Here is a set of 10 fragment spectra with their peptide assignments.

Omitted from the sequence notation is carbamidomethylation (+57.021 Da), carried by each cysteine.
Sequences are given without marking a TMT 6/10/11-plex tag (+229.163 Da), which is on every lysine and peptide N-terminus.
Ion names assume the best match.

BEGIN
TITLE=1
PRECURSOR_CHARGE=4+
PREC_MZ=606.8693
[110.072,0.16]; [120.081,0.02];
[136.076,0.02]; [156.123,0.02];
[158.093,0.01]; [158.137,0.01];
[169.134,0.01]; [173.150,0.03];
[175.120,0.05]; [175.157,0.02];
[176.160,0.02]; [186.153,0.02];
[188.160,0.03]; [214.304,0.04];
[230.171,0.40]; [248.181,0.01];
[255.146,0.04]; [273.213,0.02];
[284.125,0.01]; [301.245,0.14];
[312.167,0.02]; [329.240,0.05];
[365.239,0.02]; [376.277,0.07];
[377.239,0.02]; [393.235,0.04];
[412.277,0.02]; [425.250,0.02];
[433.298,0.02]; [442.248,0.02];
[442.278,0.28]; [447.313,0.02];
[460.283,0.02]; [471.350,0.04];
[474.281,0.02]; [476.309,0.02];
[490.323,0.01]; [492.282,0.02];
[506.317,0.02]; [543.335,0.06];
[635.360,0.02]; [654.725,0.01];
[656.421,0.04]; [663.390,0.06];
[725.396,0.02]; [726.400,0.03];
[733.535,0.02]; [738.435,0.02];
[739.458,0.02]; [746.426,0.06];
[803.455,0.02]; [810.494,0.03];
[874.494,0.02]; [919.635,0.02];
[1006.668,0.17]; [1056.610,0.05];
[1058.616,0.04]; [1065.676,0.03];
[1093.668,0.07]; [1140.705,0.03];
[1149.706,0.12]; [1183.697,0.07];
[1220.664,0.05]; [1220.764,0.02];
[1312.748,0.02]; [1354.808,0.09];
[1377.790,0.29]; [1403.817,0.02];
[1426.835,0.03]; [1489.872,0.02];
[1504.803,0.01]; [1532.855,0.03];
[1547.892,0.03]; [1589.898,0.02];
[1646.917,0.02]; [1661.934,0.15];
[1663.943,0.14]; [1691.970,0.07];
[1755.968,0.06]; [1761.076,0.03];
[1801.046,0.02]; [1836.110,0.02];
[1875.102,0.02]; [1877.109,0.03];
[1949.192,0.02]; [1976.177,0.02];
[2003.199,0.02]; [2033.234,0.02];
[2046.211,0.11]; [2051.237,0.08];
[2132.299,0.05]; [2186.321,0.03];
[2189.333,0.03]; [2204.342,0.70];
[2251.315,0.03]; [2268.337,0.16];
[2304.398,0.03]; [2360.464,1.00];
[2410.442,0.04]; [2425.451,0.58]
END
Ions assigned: y1 (376.277); y2 (733.535); y4 (919.635); y5 (1006.668); y7 (1220.764); y10 (1836.110); y11 (1949.192); b1 (329.240); b2-CH4SO (412.277); b6-CH4SO (1140.705); b8-CH4SO (1354.808); a1 (301.245); whole tag (230.171)
Candidates: {"VM(ox)IKEEVDSSVKK": 0.90}
Molecular formula: C96[13C]16H194N20[15N]4O31S
Source protein: SPATS2-like protein (SPATS2L, Q9NUQ6)
Position in protein: 240-252

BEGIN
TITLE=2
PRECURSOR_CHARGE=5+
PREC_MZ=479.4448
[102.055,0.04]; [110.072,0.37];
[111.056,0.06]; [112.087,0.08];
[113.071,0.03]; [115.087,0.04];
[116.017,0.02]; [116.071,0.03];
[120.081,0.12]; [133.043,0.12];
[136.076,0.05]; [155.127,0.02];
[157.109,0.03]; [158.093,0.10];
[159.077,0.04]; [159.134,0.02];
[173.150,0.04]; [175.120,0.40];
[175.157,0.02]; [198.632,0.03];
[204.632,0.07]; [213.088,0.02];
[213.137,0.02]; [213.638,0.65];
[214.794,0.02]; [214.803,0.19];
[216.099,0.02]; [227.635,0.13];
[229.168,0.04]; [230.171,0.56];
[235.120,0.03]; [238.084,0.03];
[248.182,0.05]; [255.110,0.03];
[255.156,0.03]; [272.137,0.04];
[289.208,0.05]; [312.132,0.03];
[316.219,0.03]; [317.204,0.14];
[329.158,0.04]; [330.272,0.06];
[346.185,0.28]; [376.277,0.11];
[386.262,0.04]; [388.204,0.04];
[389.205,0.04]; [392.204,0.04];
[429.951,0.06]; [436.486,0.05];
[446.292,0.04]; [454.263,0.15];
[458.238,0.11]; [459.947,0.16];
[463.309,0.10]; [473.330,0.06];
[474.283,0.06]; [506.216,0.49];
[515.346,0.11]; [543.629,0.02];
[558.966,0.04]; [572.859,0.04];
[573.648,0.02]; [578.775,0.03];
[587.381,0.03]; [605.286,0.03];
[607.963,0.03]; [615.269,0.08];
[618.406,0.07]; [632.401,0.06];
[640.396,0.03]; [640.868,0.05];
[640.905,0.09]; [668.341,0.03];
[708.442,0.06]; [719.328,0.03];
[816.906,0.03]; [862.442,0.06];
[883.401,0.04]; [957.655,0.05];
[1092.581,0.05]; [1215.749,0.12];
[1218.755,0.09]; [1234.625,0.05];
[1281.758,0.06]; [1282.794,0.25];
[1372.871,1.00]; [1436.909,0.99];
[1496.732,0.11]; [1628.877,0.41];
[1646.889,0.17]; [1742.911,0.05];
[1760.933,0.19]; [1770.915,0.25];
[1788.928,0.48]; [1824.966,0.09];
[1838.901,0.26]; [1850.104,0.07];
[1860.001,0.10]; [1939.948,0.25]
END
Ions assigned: y1 (175.120); y3 (346.185); y4 (506.216); y5 (605.286); y6 (719.328); y10 (1496.732); y13 (1838.901); y14 (1939.948); b1 (317.204); b2 (454.263); b2^2 (227.635); b10^3 (558.966); b11 (1788.928); y1-H2O (157.109); y1-NH3 (158.093); y2-NH3 (272.137); y3-NH3 (329.158); b11-H2O (1770.915); a1 (289.208); a11 (1760.933); imm E (102.055); imm H (110.072); imm R-NH3 (112.087); imm C(cam) (133.043); imm Y (136.076); whole tag (230.171)
Candidates: {"SHTGERPYKCNVCGNR": 0.99}
Molecular formula: C93[13C]8H163N31[15N]2O30S2
Source protein: Sal-like protein 2 (SALL2, Q9Y467)
Position in protein: 394-409

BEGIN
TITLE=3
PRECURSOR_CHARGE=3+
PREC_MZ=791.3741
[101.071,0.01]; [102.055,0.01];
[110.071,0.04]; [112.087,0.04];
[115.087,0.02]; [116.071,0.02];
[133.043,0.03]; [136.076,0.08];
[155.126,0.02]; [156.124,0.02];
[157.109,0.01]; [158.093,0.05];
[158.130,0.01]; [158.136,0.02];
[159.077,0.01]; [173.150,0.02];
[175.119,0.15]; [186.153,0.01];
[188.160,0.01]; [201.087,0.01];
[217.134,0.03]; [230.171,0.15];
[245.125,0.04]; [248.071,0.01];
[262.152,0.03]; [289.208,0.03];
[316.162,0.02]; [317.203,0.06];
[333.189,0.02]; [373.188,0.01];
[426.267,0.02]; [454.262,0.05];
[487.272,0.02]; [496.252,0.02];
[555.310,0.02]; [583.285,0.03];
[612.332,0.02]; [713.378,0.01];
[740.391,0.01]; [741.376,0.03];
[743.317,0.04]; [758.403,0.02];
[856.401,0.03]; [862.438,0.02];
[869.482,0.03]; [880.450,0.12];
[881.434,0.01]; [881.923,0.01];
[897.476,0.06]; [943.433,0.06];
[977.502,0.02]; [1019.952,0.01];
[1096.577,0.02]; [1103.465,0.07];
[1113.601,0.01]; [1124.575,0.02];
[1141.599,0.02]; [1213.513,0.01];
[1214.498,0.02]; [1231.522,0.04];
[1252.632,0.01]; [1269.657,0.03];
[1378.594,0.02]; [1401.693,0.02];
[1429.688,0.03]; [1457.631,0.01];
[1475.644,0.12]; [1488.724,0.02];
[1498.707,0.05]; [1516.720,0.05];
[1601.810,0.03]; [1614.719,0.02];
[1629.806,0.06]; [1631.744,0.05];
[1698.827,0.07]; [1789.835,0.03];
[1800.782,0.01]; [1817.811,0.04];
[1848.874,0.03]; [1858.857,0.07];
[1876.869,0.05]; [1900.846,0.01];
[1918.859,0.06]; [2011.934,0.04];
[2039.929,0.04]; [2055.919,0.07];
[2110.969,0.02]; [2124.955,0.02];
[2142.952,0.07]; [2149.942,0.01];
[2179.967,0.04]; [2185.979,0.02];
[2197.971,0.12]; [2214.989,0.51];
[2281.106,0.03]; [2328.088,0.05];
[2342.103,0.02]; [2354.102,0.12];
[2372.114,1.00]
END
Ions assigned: y1 (175.119); y2 (262.152); y3 (333.189); y4 (496.252); y5 (583.285); y6 (743.317); y7 (856.401); y8 (943.433); y9 (1103.465); y10 (1231.522); y11 (1378.594); y12 (1475.644); y13 (1631.744); y15 (1817.811); y16 (1918.859); y17 (2055.919); b1 (317.203); b2 (454.262); b3 (555.310); b4 (612.332); b5 (741.376); b6 (897.476); b8 (1141.599); b9 (1269.657); b10 (1429.688); b11 (1516.720); b12 (1629.806); b13 (1789.835); b14 (1876.869); b15 (2039.929); b16 (2110.969); y1-H2O (157.109); y1-NH3 (158.093); y2-NH3 (245.125); y3-NH3 (316.162); y10-H2O (1213.513); y10-NH3 (1214.498); y12-H2O (1457.631); y13-NH3 (1614.719); y15-NH3 (1800.782); y16-H2O (1900.846); y17-NH3^2 (1019.952); b6-NH3 (880.450); b7-NH3 (977.502); b8-NH3 (1124.575); b9-NH3 (1252.632); b11-H2O (1498.707); b14-H2O (1858.857); a1 (289.208); a2 (426.267); a5 (713.378); a6 (869.482); a8 (1113.601); a10 (1401.693); a11 (1488.724); a12 (1601.810); a14 (1848.874); a15 (2011.934); prec (2372.114); int(TG) (159.077); int(CS) (248.071); int(PFQ) (373.188); imm Q (101.071); imm E (102.055); imm H (110.071); imm R-NH3 (112.087); imm C(cam) (133.043); imm Y (136.076); whole tag (230.171)
Candidates: {"SHTGERPFQCSLCSYASR": 0.99}
Molecular formula: C96[13C]4H155N30[15N]O32S2
Source protein: Transcriptional repressor CTCF (CTCF, P49711)
Position in protein: 372-389

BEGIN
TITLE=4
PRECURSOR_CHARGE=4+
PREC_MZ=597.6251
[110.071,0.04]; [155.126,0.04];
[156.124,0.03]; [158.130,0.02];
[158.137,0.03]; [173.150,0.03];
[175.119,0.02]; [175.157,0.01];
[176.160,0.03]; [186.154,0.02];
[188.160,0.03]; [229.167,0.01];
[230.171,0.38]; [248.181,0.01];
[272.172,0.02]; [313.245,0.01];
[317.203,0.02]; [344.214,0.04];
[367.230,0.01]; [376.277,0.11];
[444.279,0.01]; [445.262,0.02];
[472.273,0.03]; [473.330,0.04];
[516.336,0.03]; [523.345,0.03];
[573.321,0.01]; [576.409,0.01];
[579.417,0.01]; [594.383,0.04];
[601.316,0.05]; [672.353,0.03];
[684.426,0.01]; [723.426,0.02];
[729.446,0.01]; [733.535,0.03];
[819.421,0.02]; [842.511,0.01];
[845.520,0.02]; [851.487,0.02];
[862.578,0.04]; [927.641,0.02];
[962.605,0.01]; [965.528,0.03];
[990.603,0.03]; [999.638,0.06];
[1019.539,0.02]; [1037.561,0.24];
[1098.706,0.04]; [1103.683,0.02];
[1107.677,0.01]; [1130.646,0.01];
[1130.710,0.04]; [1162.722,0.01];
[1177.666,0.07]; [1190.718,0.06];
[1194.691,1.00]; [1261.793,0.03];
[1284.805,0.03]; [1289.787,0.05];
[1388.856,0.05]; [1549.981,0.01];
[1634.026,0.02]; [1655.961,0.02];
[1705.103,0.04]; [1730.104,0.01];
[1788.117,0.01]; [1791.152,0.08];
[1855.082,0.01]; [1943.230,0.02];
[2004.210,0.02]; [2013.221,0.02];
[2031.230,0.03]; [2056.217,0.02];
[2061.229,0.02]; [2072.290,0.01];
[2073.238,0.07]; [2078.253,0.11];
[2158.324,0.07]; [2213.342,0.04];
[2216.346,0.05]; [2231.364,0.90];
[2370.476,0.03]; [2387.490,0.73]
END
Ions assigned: y1 (376.277); y2 (733.535); y3 (862.578); y4 (999.638); y5 (1098.706); y7 (1284.805); y11 (1943.230); b1 (317.203); b2 (445.262); b5 (990.603); b6 (1103.683); b7 (1190.718); b8 (1289.787); b9 (1388.856); a5 (962.605); a7 (1162.722); a8 (1261.793); prec (2387.490); imm H (110.071); whole tag (230.171)
Candidates: {"SQSTKLSVVHEKK": 0.90}
Molecular formula: C95[13C]16H191N23[15N]4O29
Source protein: Calpastatin (CAST, P20810)
Position in protein: 39-51

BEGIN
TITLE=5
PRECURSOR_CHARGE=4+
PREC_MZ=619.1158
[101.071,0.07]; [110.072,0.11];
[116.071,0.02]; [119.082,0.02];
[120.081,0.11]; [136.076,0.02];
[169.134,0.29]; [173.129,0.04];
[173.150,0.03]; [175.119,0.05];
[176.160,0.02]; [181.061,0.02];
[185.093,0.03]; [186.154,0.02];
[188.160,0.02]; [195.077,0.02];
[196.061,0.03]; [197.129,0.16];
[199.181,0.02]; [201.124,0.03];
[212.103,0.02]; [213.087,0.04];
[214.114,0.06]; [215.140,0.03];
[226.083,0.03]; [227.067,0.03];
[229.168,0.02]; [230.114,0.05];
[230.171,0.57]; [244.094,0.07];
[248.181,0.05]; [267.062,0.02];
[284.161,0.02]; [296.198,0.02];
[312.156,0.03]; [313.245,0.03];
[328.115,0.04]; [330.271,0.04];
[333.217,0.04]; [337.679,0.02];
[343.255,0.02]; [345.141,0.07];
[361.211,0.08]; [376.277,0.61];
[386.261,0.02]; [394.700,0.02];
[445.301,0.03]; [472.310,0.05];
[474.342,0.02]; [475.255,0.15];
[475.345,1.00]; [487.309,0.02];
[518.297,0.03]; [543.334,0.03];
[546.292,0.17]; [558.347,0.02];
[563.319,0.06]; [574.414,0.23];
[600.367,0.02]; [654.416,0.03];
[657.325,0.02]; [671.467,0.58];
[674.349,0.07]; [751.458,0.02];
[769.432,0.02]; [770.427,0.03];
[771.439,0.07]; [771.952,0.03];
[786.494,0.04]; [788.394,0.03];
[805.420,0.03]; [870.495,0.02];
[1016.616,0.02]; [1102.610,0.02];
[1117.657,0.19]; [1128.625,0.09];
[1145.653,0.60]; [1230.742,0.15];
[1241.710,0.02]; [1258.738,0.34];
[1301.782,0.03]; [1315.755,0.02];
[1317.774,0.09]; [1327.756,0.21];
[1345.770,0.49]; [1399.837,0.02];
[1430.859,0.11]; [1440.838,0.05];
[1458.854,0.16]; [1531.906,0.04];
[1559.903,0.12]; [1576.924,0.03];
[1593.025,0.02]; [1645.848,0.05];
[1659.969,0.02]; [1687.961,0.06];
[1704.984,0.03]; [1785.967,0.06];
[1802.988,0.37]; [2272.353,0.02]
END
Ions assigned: y1 (376.277); y2 (475.345); y3 (574.414); y4 (671.467); y5 (786.494); b1 (361.211); b2 (475.255); b3 (546.292); b4 (674.349); b5 (788.394); b6 (1145.653); b7 (1258.738); b8 (1345.770); b9 (1458.854); b10 (1559.903); b11 (1687.961); b12 (1802.988); b4-NH3 (657.325); b6-NH3 (1128.625); b7-NH3 (1241.710); b8-H2O (1327.756); b9-H2O (1440.838); b12-NH3 (1785.967); a1 (333.217); a3 (518.297); a6 (1117.657); a7 (1230.742); a8 (1317.774); a9 (1430.859); a10 (1531.906); a11 (1659.969); int(PV-CO) (169.134); int(LS-CO) (173.129); int(DP-CO) (185.093); int(PV) (197.129); int(LS) (201.124); int(TQ-H2O) (212.103); int(DP) (213.087); int(LT) (215.140); int(TQ) (230.114); int(QD) (244.094); int(PVV) (296.198); int(DPV) (312.156); int(TQD) (345.141); int(NK) (472.310); int(QNK) (600.367); imm Q (101.071); whole tag (230.171)
Candidates: {"MNAQNKLSLTQDPVVK": 0.99}
Molecular formula: C100[13C]12H192N25[15N]3O31S
Source protein: Heat shock 70 kDa protein 4L (HSPA4L, O95757)
Position in protein: 752-767

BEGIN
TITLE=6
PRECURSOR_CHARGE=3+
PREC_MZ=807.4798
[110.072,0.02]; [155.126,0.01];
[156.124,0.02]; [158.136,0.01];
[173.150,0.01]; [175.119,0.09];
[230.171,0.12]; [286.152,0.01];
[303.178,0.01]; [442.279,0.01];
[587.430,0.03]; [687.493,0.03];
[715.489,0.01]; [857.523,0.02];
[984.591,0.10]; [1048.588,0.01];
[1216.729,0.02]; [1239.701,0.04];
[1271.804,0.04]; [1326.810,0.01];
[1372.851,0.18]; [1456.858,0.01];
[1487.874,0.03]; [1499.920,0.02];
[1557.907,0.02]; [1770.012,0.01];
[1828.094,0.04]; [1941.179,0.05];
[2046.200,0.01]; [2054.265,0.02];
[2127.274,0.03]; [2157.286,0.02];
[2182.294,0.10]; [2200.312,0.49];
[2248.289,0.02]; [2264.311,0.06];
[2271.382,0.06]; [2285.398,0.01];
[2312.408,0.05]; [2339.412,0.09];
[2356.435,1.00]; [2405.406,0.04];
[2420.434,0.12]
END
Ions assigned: y1 (175.119); y2 (303.178); y7 (857.523); y9 (1271.804); y10 (1372.851); y11 (1487.874); b1 (587.430); b2 (715.489); b5 (1048.588); y2-NH3 (286.152); y14-CH4SO (1770.012); b5-CH4SO (984.591); b8-CH4SO (1499.920); b11-CH4SO (1828.094); b12-CH4SO (1941.179); b13-CH4SO (2054.265); a2 (687.493); prec (2420.434); whole tag (230.171)
Candidates: {"KQM(ox)ADTGKLNTLLQR": 0.90}
Molecular formula: C96[13C]12H189N26[15N]3O30S
Source protein: Heterogeneous nuclear ribonucleoprotein U (HNRNPU, Q00839)
Position in protein: 544-558

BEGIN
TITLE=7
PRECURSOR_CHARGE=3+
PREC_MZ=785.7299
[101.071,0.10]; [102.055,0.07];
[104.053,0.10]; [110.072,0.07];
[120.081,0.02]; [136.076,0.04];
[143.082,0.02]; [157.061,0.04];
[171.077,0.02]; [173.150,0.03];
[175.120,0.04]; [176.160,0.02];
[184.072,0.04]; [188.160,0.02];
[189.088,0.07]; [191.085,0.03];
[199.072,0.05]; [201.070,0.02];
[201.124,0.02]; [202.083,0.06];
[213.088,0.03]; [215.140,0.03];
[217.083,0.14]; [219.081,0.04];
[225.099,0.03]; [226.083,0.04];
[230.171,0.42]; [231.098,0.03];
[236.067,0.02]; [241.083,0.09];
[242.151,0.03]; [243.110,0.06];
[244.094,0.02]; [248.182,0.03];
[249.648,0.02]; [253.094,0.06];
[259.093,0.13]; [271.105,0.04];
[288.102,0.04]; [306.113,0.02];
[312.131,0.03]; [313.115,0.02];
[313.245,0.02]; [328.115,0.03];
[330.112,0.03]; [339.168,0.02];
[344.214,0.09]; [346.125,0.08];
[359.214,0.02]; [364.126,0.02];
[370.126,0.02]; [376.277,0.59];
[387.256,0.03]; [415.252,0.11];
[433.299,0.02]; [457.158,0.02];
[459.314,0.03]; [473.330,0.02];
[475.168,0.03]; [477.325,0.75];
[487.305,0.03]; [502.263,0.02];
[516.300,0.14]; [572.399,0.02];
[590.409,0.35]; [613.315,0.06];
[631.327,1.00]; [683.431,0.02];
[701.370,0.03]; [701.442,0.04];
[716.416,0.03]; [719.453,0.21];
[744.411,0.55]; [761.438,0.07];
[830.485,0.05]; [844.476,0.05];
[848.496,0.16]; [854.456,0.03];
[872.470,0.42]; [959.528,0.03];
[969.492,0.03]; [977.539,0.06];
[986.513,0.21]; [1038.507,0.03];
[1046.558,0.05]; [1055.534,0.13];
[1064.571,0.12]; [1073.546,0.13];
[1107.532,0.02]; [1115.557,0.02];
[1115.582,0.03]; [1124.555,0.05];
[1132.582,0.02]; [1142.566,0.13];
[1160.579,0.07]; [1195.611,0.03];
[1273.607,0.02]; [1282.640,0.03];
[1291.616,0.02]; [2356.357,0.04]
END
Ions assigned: y1 (376.277); y2 (477.325); y3 (590.409); y4 (719.453); y5 (848.496); y6 (977.539); y7 (1064.571); y8 (1195.611); y9 (1282.640); b1 (344.214); b2 (415.252); b3 (516.300); b4 (631.327); b5 (744.411); b6 (872.470); b7 (986.513); b8 (1073.546); b9 (1160.579); b10 (1291.616); y2-H2O (459.314); y3-H2O (572.399); y4-H2O (701.442); y5-H2O (830.485); y6-H2O (959.528); y7-H2O (1046.558); b4-H2O (613.315); b6-H2O (854.456); b7-NH3 (969.492); b8-H2O (1055.534); b9-H2O (1142.566); b10-H2O (1273.607); a2 (387.256); a5 (716.416); a6 (844.476); a9 (1132.582); int(NS-H2O) (184.072); int(TD-CO) (189.088); int(SM-CO) (191.085); int(TD-H2O) (199.072); int(SM-H2O) (201.070); int(NS) (202.083); int(LT) (215.140); int(TD) (217.083); int(SM) (219.081); int(EE-CO) (231.098); int(EE-H2O) (241.083); int(LQ) (242.151); int(QN) (243.110); int(EE) (259.093); int(SSM-H2O) (288.102); int(SSM) (306.113); int(SEE-H2O) (328.115); int(SEE) (346.125); int(SEEE) (475.168); imm Q (101.071); imm E (102.055); imm M (104.053); whole tag (230.171)
Candidates: {"NATDLQNSSMSEEELTK": 0.99}
Molecular formula: C91[13C]8H165N23[15N]2O38S
Source protein: Peroxisomal biogenesis factor 19 (PEX19, P40855)
Position in protein: 139-155

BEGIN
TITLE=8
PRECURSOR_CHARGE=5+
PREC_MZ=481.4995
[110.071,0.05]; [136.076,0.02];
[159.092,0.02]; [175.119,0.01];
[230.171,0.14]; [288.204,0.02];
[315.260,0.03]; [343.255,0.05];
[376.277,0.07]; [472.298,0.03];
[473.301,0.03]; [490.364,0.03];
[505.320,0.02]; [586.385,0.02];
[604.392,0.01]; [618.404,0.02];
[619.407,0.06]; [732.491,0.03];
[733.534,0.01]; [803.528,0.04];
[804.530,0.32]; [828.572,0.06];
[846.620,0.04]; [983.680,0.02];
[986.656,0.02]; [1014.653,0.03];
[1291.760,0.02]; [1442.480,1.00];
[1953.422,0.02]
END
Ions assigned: y1 (376.277); y2 (733.534); y3 (846.620); y4 (983.680); b4 (828.572); b5 (1014.653); b7 (1291.760); a5 (986.656); imm H (110.071); imm Y (136.076); imm W (159.092); whole tag (230.171)
Candidates: {"VAAKWYNEHLKK": 0.99}
Molecular formula: C102[13C]16H187N23[15N]4O25
Source protein: Exosome complex exonuclease RRP44 (DIS3, Q9Y2L1)
Position in protein: 151-162

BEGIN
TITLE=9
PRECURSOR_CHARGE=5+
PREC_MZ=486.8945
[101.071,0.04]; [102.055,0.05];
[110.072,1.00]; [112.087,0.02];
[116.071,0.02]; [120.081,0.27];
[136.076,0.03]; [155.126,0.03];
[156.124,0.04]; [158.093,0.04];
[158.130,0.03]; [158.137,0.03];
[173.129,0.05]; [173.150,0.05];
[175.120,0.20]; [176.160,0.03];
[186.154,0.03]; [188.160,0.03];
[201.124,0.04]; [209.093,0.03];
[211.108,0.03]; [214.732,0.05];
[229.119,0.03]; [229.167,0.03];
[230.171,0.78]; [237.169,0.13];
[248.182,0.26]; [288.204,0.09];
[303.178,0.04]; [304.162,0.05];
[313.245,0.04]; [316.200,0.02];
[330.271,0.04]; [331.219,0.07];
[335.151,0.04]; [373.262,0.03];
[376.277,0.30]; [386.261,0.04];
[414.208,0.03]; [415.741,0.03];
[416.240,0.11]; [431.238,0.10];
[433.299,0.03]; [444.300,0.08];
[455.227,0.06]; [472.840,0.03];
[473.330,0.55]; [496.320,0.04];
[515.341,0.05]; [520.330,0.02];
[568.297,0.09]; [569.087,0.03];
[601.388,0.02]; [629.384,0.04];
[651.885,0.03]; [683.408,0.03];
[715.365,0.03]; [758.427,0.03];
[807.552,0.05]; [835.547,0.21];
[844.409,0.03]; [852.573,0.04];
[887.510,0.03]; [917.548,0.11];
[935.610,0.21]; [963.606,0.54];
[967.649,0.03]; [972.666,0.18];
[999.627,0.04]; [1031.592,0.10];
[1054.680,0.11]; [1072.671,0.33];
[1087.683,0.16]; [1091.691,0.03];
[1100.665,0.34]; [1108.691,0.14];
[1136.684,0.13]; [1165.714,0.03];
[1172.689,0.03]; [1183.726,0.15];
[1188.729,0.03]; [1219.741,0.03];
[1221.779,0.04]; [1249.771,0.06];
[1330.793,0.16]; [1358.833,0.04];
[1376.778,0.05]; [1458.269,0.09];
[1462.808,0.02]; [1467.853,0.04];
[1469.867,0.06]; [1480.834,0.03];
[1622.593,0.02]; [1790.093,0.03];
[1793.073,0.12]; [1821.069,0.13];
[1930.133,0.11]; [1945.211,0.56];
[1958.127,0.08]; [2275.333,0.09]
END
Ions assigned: y1 (376.277); y2 (473.330); y2^2 (237.169); y4 (967.649); y5 (1054.680); y6 (1183.726); y7 (1330.793); y8 (1467.853); b1 (331.219); b3 (835.547); b4 (963.606); b5 (1100.665); b7 (1376.778); b9 (1821.069); b10 (1958.127); y6-H2O (1165.714); a3 (807.552); a4 (935.610); a5 (1072.671); a9 (1793.073); a10 (1930.133); imm Q (101.071); imm E (102.055); imm H (110.072); imm F (120.081); whole tag (230.171)
Candidates: {"TFKQHFESKHPK": 0.99}
Molecular formula: C102[13C]16H184N24[15N]4O26
Source protein: Zinc finger protein 706 (ZNF706, Q9Y5V0)
Position in protein: 53-64

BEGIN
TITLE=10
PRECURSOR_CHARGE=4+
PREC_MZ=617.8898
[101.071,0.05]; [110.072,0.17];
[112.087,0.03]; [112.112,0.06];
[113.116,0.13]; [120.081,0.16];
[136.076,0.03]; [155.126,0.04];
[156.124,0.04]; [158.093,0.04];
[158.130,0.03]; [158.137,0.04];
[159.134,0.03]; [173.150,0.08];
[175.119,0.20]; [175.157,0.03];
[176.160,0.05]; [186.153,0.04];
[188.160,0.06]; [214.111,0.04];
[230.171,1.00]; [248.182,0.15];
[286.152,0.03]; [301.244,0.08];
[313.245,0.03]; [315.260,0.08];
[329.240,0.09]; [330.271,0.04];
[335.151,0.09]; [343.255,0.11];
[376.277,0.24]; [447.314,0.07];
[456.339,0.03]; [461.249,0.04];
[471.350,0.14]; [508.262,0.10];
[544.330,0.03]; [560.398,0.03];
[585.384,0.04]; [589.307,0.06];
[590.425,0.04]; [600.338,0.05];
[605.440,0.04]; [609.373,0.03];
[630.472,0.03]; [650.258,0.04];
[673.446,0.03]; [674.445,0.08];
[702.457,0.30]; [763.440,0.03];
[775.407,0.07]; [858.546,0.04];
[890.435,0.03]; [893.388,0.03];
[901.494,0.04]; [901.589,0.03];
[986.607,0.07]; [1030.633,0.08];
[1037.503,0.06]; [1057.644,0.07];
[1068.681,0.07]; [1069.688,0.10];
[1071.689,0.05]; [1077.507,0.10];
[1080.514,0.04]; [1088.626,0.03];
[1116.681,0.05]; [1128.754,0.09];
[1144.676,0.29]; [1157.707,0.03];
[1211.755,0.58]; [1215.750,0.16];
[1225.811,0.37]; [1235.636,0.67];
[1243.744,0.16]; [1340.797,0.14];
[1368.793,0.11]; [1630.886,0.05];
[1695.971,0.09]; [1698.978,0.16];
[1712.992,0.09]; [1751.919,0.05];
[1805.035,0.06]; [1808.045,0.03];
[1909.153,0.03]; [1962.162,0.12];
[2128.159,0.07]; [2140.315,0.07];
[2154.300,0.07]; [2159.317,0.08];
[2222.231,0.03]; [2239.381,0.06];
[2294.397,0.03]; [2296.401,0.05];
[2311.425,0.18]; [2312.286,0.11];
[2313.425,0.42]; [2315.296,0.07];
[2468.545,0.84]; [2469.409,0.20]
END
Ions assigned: y1 (376.277); y2 (447.314); y3 (560.398); y4 (674.445); y6 (1128.754); y7 (1225.811); y13 (2140.315); b1 (329.240); b3 (544.330); b4 (901.589); b5 (1030.633); b6 (1144.676); b7 (1243.744); b8 (1340.797); b11 (1909.153); a1 (301.244); a6 (1116.681); a7 (1215.750); prec (2468.545); imm Q (101.071); whole tag (230.171)
Candidates: {"VSQKENVPPKNLAK": 0.99}
Molecular formula: C100[13C]16H198N24[15N]4O29
Source protein: Transforming acidic coiled-coil-containing protein 3 (TACC3, Q9Y6A5)
Position in protein: 38-51

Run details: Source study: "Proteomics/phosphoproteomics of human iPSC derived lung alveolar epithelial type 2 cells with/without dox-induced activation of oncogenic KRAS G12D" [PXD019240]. The sample was taken from Homo sapiens. Digestion was done with trypsin. Source instrument: Q Exactive HF-X. Fragments with a clear isotope pattern were recalculated as singly charged ions.